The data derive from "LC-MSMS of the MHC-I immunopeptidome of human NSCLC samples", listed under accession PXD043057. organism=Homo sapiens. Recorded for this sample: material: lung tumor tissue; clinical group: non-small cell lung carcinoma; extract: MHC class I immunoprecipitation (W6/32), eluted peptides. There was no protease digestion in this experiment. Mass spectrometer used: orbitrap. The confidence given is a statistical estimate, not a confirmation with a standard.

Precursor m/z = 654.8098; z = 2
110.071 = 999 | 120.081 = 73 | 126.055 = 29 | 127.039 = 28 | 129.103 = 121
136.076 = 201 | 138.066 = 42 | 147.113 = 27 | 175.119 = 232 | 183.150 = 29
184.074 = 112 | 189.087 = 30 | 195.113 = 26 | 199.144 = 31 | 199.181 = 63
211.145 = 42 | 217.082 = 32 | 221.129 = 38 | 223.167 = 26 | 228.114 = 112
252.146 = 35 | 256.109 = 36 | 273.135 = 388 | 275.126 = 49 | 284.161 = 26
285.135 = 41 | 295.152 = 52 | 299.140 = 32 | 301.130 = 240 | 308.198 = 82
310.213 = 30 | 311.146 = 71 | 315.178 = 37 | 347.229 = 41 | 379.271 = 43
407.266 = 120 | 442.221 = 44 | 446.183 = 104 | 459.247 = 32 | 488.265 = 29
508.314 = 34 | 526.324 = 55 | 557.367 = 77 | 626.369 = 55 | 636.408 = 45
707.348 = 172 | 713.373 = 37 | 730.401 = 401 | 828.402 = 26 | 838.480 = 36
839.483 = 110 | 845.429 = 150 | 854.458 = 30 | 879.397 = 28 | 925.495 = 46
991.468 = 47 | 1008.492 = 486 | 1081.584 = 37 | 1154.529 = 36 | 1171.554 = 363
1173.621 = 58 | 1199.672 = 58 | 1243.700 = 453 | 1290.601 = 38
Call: HYYDGTIFHR - 99%
Molecular formula: C61H81N17O16
Taxon: Homo sapiens
Neutral mass: 1307.605 Da
Residues whose order the peaks leave open: G5-I7, F8-H9
Ions assigned: 110.071 -> imm. H | 120.081 -> imm. F | 136.076 -> imm. Y | 175.119 -> y1 | 273.135 -> a2 | 285.135 -> internal FH | 295.152 -> y2-NH3 | 301.130 -> b2 | 442.221 -> y3-NH3 | 446.183 -> b3-H2O | 459.247 -> y3 | 713.373 -> y6-NH3 | 730.401 -> y6 | 828.402 -> y7-NH3 | 845.429 -> y7 | 991.468 -> y8-NH3 | 1008.492 -> y8 | 1154.529 -> y9-NH3 | 1171.554 -> y9